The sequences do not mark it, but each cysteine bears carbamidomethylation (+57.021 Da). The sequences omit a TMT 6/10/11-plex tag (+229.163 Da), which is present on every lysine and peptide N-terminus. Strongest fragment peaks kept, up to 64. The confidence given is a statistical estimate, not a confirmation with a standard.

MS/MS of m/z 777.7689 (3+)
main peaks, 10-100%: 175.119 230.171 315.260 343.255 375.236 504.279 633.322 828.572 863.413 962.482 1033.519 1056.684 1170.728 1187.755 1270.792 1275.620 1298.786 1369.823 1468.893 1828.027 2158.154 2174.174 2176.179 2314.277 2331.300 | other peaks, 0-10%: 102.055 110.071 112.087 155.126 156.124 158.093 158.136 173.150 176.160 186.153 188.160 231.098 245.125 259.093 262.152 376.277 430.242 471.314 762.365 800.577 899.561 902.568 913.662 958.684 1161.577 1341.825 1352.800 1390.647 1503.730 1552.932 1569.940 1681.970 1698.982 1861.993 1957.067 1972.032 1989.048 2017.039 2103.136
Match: LQKLDNQAVTEEELSR
Match confidence: 99%
Other contenders: -
PTMs: only the fixed ones
Calculated mass: 2330.2847 Da
Error: +0.1 ppm
Backbone bonds with an ion: 15 of 15
Protein's organism: Homo sapiens
Observed mass: 2330.285 Da
Residues the ladder does not order: none
Explained peaks:
  175.119 y1
  262.152 y2
  375.236 y3
  504.279 y4
  633.322 y5
  762.365 y6
  863.413 y7
  962.482 y8
  1033.519 y9
  1161.577 y10
  1275.620 y11
  1390.647 y12
  1503.730 y13
  1989.048 y15
  343.255 b1
  471.314 b2
  828.572 b3
  1056.684 b5
  1170.728 b6
  1298.786 b7
  1369.823 b8
  1468.893 b9
  1569.940 b10
  1698.982 b11
  1828.027 b12
  1957.067 b13
  158.093 y1-NH3
  245.125 y2-NH3
  1972.032 y15-NH3
  1352.800 b8-NH3
  1681.970 b11-NH3
  315.260 a1
  800.577 a3
  1270.792 a7
  1341.825 a8
  2331.300 parent
  231.098 internal TE
  259.093 internal EE
  102.055 E immonium
  112.087 R-NH3 immonium
  230.171 cleaved tag

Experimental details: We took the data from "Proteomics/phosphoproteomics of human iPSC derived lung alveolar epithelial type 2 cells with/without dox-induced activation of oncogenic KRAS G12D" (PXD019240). Source organism: Homo sapiens. The sample: strain: iPSC line with NKX2-1 GFP and SFTPC tdTomato reporters; material: iPSC-derived alveolar epithelial type 2 cells; genotype: doxycycline-inducible KRAS G12D in AAVS1; extract: whole proteome; tmt mix: doxycycline vs vehicle. The digestion used trypsin. Instrument: Q Exactive HF-X. The software merged each recognised isotope cluster into one peak at charge 1.